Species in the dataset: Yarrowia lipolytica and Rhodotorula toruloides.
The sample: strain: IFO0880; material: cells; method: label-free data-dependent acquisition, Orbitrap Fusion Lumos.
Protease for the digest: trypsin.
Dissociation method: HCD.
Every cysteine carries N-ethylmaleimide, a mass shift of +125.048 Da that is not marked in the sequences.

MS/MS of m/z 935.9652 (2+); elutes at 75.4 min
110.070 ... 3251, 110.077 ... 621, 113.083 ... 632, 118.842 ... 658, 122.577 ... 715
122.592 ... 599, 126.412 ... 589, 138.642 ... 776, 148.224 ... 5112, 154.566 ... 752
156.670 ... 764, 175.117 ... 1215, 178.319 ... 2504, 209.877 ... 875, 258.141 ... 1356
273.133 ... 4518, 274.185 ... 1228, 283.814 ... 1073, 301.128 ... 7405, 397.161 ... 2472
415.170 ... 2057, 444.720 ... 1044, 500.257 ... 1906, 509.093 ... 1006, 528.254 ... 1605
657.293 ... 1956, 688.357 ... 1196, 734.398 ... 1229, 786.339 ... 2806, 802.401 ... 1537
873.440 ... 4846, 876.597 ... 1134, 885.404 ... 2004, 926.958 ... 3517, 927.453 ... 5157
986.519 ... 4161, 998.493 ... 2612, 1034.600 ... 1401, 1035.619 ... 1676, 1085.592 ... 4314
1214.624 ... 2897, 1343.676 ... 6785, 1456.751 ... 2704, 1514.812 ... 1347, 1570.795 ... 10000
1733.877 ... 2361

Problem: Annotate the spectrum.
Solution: y14 = 1570.795; b2 = 301.128; y12 = 1343.676; precursor-17(2+) = 927.453; y8 = 873.440; a2 = 273.133; y10 = 1085.592; y9 = 986.519; precursor-18(2+) = 926.958; imm. H = 110.070; y11 = 1214.624; b6 = 786.339; y13 = 1456.751; b8 = 998.493; b3-18 = 397.161; y15 = 1733.877; b3 = 415.170; b7 = 885.404; b5 = 657.293; a4 = 500.257; b4 = 528.254; y7 = 802.401; y2 = 274.185; y1 = 175.117; y6 = 688.357

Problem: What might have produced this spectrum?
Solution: HYNIEEVIANGVEEVR
Reliability: 99%